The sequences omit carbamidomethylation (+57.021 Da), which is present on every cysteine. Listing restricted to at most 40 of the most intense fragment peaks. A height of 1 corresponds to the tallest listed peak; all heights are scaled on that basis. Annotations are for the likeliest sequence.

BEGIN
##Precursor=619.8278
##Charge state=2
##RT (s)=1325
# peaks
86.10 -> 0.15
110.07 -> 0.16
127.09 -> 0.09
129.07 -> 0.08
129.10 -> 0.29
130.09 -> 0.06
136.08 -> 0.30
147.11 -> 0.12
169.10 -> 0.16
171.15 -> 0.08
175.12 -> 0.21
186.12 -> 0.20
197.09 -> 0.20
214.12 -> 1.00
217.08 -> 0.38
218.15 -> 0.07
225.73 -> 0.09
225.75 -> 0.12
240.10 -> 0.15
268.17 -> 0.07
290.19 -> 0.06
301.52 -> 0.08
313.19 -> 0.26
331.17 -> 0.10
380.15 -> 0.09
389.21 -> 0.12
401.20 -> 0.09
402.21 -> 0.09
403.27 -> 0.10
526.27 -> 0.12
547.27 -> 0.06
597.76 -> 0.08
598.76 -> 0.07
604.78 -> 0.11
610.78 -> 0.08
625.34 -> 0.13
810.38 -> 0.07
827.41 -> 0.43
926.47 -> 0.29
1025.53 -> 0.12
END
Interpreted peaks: y(1) +K = 147.11; y(2) +A = 218.15; y(4) +GN = 389.21; y(5) +H = 526.27; y(6) +V = 625.34; y(8) +SD = 827.41; y(9) +V = 926.47; y(10) +V = 1025.53; b(2) +VN = 214.12; b(3) +V = 313.19; y(1)-H2O = 129.10; y(1)-NH3 = 130.09; y(8)-NH3 = 810.38; b(2)-NH3 = 197.09; a(2) = 186.12; imm(H) = 110.07
Likeliest peptide: VNVVSDVHGNAK - firm, 99%
Formula: C52H87N17O18; Share of listed intensity explained: 56%; Cleavages seen: 8 of 11

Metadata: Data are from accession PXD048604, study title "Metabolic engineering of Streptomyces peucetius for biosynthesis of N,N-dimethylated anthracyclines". This sample is of Streptomyces peucetius subsp. caesius origin. The sample was digested using trypsin. Mass spectrometer: Q Exactive HF. Fragmentation method: HCD.